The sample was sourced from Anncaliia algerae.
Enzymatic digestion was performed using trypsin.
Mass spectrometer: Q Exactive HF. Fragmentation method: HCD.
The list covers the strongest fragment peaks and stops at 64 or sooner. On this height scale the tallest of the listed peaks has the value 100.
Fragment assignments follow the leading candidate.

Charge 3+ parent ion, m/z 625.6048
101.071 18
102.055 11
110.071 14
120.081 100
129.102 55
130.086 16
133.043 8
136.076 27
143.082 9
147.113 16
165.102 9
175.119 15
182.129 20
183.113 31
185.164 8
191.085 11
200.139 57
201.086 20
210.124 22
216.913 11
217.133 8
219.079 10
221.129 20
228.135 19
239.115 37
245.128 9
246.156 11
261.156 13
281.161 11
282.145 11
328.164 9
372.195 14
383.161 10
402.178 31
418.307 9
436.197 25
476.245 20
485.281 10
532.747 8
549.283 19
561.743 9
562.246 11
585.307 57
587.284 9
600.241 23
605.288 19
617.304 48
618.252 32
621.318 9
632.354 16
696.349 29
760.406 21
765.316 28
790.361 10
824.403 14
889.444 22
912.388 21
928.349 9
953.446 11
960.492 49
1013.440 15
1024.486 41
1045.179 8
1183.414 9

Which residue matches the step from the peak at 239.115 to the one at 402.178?
Spacing 163.063 -> tyrosine (Y), residue mass 163.063.

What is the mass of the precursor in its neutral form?
With 1.00728 as the proton mass, (m/z − 1.00728) × 3 = 1873.793 Da.

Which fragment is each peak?
imm Q = 101.071, imm E = 102.055, imm H = 110.071, imm F = 120.081, y1-H2O = 129.102, y1-NH3 = 130.086, imm C(cam) = 133.043, imm Y = 136.076, y1 = 147.113, b2 = 239.115, y2 = 261.156, y3-NH3 = 372.195, y6^2 = 383.161, b3 = 402.178, y4 = 476.245, y5-H2O = 587.284, b5-H2O = 600.241, y5 = 605.288, b5 = 618.252, y6 = 765.316, y7 = 912.388, y8 = 1013.440

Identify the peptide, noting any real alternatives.
THYSEPFTFC[Carbamidomethyl]ESQNK (prob. 0.99)

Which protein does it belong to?
Uncharacterized protein (H312_02244, A0A059EZP6), residues 142 to 156.

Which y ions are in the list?
y1, y2, y4, y5, y6, y7 and y8.

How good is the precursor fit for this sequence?
Theory gives m/z 625.6053; the error is then -0.8 ppm.